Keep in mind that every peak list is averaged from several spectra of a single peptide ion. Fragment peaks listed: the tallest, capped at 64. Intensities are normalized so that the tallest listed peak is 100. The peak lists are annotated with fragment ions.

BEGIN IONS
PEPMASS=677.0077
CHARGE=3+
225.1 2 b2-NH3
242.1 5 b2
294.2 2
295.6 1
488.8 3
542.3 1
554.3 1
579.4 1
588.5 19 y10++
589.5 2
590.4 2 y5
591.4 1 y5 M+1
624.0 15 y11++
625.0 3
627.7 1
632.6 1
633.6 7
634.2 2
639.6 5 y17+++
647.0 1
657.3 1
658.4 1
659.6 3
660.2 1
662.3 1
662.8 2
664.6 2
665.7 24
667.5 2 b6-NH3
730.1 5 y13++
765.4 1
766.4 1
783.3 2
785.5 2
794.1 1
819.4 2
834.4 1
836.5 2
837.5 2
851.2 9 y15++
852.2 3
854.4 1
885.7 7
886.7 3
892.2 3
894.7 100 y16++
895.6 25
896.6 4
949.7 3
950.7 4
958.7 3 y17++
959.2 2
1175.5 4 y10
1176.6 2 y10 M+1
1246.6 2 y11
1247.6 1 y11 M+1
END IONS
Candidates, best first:
1. IQSNQLVAPEDEDSDIKK	0.99
Elemental formula: C85H141N23O34
Calculated monoisotopic mass: 2028.0011 Da
Explained intensity: 58%
Cleavages seen: 7 of 17

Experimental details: organism=Rattus norvegicus. Fragmentation type: CID. Fragments were measured at unit resolution, so match them within 0.5 m/z.